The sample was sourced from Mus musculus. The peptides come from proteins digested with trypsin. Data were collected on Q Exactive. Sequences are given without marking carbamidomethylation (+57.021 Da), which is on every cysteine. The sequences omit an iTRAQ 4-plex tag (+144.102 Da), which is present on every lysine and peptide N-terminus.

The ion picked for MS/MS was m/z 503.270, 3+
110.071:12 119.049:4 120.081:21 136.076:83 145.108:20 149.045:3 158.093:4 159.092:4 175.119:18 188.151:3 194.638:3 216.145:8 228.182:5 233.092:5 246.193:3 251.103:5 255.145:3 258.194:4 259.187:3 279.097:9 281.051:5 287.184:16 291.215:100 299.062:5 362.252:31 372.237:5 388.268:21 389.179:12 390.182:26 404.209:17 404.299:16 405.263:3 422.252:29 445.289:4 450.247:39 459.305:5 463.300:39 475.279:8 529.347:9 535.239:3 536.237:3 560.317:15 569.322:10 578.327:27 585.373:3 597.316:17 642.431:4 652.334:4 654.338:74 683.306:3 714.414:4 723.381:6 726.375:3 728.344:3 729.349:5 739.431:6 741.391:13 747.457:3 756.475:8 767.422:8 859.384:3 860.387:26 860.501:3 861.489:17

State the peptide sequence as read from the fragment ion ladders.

The precursor is at m/z 503.270, its charge is 3+, and its neutral mass is 1506.788 Da.

y ions read from the C-terminal end; the starting point is water plus a proton (19.018):
y1 291.215: +272.197 = K(+144.10)
y2 362.252: +71.037 = A
y3 463.300: +101.048 = T
y4 578.327: +115.027 = D
y5 741.391: +163.064 = Y
Between the last y ion and the whole peptide (MH+): 766.40 = a gap, not read here

Beginning at a proton (1.007), read the b ions from the N-terminus:
b1 216.145: +215.138 = A with the terminal +144.10
b2 287.184: +71.039 = A
b3 450.247: +163.063 = Y
b4 597.316: +147.069 = F
b5 654.338: +57.022 = G
b6 767.422: +113.084 = L/I

The spectrum is assigned to AAYFGIYDTAK, calculated mass 1506.796 Da. Telling L from I takes more than these masses.

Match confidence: confident
Peak assignments: y1 at 291.215 | y2 at 362.252 | y3 at 463.300 | y4 at 578.327 | y5 at 741.391 | b1 at 216.145 | b2 at 287.184 | b3 at 450.247 | b4 at 597.316 | b5 at 654.338 | b6 at 767.422 | y3-H2O at 445.289 | y4-H2O at 560.317 | y5-H2O at 723.381 | a1 at 188.151 | a2 at 259.187 | a3 at 422.252 | a4 at 569.322 | a6 at 739.431 | internal YD-CO at 251.103 | internal YD at 279.097 | imm F at 120.081 | imm Y at 136.076 | cleaved tag at 145.108